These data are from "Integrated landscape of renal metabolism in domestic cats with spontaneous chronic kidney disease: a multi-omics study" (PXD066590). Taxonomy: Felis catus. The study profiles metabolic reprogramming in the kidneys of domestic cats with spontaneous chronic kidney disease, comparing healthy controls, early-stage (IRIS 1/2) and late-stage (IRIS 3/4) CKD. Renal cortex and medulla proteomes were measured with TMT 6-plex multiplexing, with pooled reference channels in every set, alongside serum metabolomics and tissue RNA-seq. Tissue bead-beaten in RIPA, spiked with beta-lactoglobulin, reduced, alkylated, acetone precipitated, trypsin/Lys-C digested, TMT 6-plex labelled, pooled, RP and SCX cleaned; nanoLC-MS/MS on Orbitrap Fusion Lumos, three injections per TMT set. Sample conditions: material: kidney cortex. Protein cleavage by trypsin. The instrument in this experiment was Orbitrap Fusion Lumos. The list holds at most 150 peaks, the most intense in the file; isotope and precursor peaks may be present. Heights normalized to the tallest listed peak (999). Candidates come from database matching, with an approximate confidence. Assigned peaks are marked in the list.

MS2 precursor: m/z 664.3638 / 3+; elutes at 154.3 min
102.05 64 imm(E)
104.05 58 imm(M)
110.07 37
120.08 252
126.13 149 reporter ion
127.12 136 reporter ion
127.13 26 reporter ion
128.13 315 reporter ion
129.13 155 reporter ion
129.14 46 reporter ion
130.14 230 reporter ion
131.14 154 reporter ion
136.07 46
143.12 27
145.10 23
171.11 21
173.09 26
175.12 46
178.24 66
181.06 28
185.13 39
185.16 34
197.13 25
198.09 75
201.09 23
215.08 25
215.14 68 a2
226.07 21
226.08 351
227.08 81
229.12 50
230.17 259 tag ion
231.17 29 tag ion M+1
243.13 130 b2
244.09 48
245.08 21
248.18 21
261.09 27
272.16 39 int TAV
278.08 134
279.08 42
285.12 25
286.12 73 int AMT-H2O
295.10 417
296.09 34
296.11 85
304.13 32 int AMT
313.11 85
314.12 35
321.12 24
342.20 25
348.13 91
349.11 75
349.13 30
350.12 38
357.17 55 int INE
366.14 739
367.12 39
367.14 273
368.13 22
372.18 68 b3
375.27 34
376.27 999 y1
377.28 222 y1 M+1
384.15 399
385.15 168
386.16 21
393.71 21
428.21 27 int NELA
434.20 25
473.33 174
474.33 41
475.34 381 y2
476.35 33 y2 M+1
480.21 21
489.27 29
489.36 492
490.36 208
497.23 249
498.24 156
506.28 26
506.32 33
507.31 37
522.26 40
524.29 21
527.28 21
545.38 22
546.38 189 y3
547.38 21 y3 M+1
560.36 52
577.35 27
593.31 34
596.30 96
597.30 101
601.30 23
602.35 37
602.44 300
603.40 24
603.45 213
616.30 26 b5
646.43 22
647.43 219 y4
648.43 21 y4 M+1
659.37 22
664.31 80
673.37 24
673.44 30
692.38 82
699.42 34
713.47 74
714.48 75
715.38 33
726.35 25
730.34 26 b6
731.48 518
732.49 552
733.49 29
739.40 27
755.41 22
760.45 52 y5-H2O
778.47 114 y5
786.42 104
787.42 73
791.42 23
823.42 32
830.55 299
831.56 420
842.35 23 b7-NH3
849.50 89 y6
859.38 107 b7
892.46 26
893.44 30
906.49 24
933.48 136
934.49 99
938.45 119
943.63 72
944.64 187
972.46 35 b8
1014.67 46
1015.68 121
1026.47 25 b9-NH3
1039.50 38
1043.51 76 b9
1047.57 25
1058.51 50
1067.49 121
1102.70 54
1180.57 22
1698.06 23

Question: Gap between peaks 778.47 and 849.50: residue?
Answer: Spacing 71.03 -> alanine (A), residue mass 71.04.

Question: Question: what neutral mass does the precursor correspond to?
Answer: Mass (neutral) 1990.070 Da, computed as (m/z − 1.00728) × 3.

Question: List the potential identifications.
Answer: LEEMINELAVAMTAVK[+229.1629] (99%)

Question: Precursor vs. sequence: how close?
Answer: Theory gives m/z 664.3633; the error is then +0.7 ppm.

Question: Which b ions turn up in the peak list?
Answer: b2, b3, b5, b6, b7, b8 and b9.